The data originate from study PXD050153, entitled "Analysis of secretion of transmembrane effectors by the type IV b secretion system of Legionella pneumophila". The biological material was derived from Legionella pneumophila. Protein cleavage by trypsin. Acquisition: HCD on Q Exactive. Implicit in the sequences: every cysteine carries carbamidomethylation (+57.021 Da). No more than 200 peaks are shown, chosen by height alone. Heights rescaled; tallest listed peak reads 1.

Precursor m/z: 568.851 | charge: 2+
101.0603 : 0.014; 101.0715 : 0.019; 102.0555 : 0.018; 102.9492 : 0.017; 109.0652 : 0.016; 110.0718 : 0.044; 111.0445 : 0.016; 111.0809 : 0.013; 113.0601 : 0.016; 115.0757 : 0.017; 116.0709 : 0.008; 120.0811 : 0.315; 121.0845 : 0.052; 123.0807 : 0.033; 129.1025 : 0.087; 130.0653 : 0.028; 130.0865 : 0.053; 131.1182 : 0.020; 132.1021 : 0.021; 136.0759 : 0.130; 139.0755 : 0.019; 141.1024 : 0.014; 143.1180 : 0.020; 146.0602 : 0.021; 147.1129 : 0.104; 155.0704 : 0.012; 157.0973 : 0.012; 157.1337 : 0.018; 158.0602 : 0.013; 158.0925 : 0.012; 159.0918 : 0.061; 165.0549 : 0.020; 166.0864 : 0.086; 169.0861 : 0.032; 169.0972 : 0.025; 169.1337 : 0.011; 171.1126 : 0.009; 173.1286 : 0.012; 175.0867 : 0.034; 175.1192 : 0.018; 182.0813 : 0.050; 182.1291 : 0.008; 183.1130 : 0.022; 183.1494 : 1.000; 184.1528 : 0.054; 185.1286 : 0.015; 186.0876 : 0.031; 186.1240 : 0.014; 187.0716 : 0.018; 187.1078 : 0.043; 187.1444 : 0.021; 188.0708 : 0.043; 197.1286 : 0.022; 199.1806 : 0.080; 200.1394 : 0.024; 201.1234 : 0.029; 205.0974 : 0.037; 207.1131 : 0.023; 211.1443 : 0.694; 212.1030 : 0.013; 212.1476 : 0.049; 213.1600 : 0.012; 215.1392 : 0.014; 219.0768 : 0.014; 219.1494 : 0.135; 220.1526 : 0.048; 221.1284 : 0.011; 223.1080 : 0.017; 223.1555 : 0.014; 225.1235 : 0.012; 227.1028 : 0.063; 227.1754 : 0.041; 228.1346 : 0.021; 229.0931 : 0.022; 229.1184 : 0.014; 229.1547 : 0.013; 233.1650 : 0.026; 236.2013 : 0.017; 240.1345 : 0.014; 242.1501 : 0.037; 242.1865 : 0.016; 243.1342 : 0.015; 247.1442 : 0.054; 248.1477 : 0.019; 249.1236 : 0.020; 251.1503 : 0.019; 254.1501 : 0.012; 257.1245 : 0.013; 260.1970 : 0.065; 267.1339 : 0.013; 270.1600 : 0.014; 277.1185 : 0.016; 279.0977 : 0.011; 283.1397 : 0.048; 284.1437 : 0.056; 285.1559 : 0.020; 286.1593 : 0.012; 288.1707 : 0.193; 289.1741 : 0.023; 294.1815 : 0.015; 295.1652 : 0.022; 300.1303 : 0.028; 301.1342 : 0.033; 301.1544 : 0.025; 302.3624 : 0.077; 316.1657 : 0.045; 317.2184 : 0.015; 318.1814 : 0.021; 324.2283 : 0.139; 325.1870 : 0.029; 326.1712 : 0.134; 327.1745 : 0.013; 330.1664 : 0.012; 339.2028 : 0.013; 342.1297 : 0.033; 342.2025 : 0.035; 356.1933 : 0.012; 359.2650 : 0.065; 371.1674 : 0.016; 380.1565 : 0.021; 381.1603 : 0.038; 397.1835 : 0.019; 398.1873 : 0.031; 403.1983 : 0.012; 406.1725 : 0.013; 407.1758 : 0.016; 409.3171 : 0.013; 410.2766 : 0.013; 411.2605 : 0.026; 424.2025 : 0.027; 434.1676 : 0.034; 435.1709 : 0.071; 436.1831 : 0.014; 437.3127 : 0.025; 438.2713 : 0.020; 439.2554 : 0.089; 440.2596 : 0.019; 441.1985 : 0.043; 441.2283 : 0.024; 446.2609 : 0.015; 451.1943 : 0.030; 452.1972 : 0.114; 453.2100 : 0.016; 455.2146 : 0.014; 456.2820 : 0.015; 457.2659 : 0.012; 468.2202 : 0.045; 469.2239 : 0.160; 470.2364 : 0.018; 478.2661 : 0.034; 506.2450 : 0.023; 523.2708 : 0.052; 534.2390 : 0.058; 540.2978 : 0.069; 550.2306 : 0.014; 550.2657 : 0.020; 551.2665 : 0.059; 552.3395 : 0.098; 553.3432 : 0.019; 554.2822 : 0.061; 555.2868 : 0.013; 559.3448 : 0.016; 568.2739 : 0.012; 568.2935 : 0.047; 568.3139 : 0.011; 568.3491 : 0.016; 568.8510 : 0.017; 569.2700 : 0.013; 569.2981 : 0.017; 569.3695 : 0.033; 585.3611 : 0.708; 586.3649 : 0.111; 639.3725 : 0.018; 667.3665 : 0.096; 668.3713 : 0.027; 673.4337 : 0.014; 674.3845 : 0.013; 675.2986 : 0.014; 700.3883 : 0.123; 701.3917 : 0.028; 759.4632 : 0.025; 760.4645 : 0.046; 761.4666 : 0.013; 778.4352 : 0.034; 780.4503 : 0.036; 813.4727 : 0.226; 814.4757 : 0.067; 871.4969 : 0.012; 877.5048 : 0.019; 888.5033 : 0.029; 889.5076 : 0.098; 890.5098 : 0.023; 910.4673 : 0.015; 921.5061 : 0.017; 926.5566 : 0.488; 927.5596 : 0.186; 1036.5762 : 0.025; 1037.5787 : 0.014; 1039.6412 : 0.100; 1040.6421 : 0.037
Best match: PIILDPEVLK, probability 0.99
Modifications: none; Formula: C54H93N11O15; Share of listed intensity explained: 52%; Bonds covered: 8 of 9; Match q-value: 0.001; Order not fixed by the main ion series: P6-E7
Interpreted peaks: 102.0555 immonium E, 129.1025 y1-H2O, 130.0865 y1-NH3, 147.1129 y1, 183.1494 a2, 184.1528 a2+i, 199.1806 internal II-CO, 201.1234 internal LD-CO, 211.1443 b2, 212.1476 b2+i, 213.1600 internal VL, 227.1028 internal PE, 227.1754 internal II, 229.1184 internal LD, 242.1865 y2-H2O, 260.1970 y2, 324.2283 b3, 326.1712 internal LDP, 327.1745 internal LDP+i, 342.1297 internal DPE, 342.2025 internal ILD, 359.2650 y3, 409.3171 a4, 437.3127 b4, 439.2554 internal ILDP, 440.2596 internal ILDP+i, 441.1985 internal DPEV, 455.2146 internal LDPE, 552.3395 b5, 553.3432 b5+i, 568.8510 precursor^2, 585.3611 y5, 586.3649 y5+i, 700.3883 y6, 701.3917 y6+i, 778.4352 b7, 813.4727 y7, 814.4757 y7+i, 877.5048 b8, 926.5566 y8, 927.5596 y8+i, 1039.6412 y9, 1040.6421 y9+i